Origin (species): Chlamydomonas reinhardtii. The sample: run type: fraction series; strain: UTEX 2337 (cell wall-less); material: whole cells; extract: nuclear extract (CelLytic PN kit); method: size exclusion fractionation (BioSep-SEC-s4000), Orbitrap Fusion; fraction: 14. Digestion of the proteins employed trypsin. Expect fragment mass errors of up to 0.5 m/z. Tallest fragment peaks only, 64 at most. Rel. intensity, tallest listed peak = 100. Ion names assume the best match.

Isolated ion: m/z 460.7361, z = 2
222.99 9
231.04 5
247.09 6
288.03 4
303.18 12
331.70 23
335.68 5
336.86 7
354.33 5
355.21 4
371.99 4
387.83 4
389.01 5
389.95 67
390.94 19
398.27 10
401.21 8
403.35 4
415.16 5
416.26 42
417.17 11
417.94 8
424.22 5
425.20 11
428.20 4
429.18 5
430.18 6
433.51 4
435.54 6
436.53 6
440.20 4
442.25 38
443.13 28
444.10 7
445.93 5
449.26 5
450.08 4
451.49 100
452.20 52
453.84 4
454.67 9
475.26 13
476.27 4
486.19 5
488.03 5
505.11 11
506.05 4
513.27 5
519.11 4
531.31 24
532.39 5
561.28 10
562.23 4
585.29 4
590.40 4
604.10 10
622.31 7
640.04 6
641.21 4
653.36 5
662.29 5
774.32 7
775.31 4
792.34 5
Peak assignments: 451.49 precursor-H2O++, 389.95 b3, 416.26 y3, 531.31 y4, 331.70 y5++, 390.94 b3 isotope, 303.18 y2, 505.11 b4, 417.17 y3 isotope, 398.27 y3-H2O, 774.32 b6, 513.27 y4-H2O, 231.04 a2, 532.39 y4 isotope, 662.29 y5, 792.34 y6-NH3, 775.31 b6 isotope, 506.05 b4 isotope
First choice: [-17.0265]-QFMDIRK
Estimated probability: 95%
Mods: cyclisation to pyroglutamate on the N-terminus
Formula: C41H65N11O11S
Theoretical neutral mass: 919.4586 Da
Precursor error: -1.0 ppm
Bonds covered: 5 of 6
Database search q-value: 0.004
Species: Chlamydomonas reinhardtii